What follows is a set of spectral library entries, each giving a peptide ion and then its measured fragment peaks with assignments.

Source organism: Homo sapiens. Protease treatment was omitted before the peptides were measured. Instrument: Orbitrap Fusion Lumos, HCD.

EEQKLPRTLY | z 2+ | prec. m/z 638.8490
110.071	13	?
120.081	27	?
127.087	20	?
129.066	19	?
129.102	187	?
136.062	17	?
136.076	38	imm Y
143.081	12	?
147.076	22	?
152.057	15	?
155.081	16	?
165.055	12	?
169.061	22	?
171.076	24	?
178.214	14	?
182.081	49	y1
186.087	21	?
186.124	14	?
195.076	19	?
213.087	29	?
215.139	17	TL internal
226.119	14	?
228.134	11	?
231.097	90	a2
239.150	56	?
240.098	18	EQ-H2O internal
240.121	10	?
240.134	142	?
241.082	81	b2-H2O
254.161	13	PR internal
257.160	41	QK internal
258.108	46	EQ internal
259.092	57	b2
276.118	12	?
295.165	11	y2
341.146	16	?
345.143	10	?
351.167	12	?
353.219	20	?
369.140	111	b3-H2O
370.245	20	QKL internal
380.181	12	?
387.150	42	b3
410.264	10	?
410.757	19	?
419.268	10	?
440.299	11	?
445.776	15	y7^2+
468.293	18	LPRT internal
468.767	11	?
477.774	11	?
480.210	18	?
481.277	17	?
482.763	23	b8-H2O^2+
491.773	15	b8^2+
497.234	34	b4-H2O
500.801	140	y8-H2O^2+
501.296	150	y8-NH3^2+
509.806	58	y8^2+
515.247	22	b4
525.308	57	?
530.798	14	?
534.315	35	?
539.307	44	b9-H2O^2+
548.311	59	b9^2+
552.314	40	y4
557.315	19	?
565.326	32	y9-H2O^2+
574.328	37	y9^2+
582.324	20	?
592.310	50	?
593.302	18	?
600.336	22	a5
610.320	196	b5-H2O
620.839	21	?
621.337	48	?
628.330	106	b5
629.843	378	prec-H2O^2+
631.358	22	y5-H2O
632.341	26	y5-NH3
649.367	999	y5
709.471	13	?
714.339	20	?
762.451	514	y6
762.532	10	?
790.072	14	?
820.504	12	?
840.423	14	?
872.441	10	?
890.546	328	y7
897.465	11	?
964.528	11	b8-H2O
982.531	11	b8
999.005	11	?
1001.581	33	y8-NH3
1017.493	12	?
1018.604	133	y8
1048.501	11	?
1095.610	15	b9
Est. probability: 0.99